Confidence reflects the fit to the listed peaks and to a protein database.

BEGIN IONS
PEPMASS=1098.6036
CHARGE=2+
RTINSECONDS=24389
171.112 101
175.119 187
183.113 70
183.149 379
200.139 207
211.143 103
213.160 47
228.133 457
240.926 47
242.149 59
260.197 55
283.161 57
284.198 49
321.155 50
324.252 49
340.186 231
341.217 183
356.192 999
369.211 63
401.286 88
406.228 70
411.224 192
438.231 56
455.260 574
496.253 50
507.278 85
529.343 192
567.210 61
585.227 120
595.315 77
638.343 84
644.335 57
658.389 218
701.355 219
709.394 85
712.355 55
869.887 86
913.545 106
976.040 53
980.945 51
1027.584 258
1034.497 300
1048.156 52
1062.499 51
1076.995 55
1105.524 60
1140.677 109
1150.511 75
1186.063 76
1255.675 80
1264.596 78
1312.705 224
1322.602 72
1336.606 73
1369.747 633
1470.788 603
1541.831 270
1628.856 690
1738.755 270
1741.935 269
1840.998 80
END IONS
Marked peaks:
- 175.119: y1
- 401.286: y3
- 529.343: y4
- 658.389: y5
- 913.545: y8
- 1027.584: y9
- 1140.677: y10
- 1312.705: y12
- 1369.747: y13
- 1470.788: y14
- 1541.831: y15
- 1628.856: y16
- 1741.935: y17
- 1840.998: y18
- 228.133: b2
- 356.192: b3
- 455.260: b4
- 976.040: y19-H2O²⁺
- 438.231: b4-NH3
- 638.343: b6-NH3
- 709.394: b7-NH3
- 200.139: a2
- 213.160: int. VL
- 242.149: int. LQ
- 341.217: int. LQV
ID: NLQVLSATGGDINAAIEQLLR, 0.99
Calculated monoisotopic mass: 2195.1910 Da
Precursor mass error: +0.8 ppm
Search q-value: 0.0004
Source protein: Ubiquilin (TRIADDRAFT_63757, B3RS95)
Precursor neutral mass: 2195.193 Da
Order taken from the database: N1-L2, G10-D11, A14-I16
Apparently also in the isolation window: GLLPIEATEAFSDLVGGSQSMEDFVGHTSATK [z=3] - b2 171.112, b3 284.198, y4 406.228, y5 507.278, y6 644.335, y7 701.355, y12 1322.602, y17 1738.755

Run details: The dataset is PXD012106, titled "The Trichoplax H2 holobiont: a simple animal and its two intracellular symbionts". Sample species: Trichoplax sp. H2. Experimental condition: material: whole animals. The protease used was trypsin. Spectra from Q Exactive, fragmentation method HCD.